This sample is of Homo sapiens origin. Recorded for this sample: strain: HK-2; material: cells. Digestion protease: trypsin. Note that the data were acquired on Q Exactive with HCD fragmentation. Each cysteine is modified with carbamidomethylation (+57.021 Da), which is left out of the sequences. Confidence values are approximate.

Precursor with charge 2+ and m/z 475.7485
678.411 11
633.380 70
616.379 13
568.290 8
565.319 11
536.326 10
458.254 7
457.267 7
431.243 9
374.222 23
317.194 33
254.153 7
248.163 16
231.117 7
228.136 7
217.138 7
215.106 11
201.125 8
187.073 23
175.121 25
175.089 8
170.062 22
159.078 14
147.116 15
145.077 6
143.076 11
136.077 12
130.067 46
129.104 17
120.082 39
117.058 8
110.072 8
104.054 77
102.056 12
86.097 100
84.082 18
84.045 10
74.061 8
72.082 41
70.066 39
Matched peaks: 175.12 y1; 536.33 y4; 633.38 y5; 317.19 y5(2+); 187.07 b2; 159.08 a2; 70.07 P immonium; 74.06 T immonium; 86.10 L/I immonium; 104.05 M immonium; 120.08 F immonium
Call: DAMPFTLR [good]
Modified residues: none | Chemical formula: C42H67N11O12S | Theoretical neutral mass: 949.4691 Da | Error: +14.0 ppm | Matched intensity: 53% | Backbone bonds with an ion: 4 of 7 | Precursor neutral mass: 949.482 Da | Peptide ends: one end was not made by the enzyme | Order not fixed by the main ion series: D1-A2, F5-L7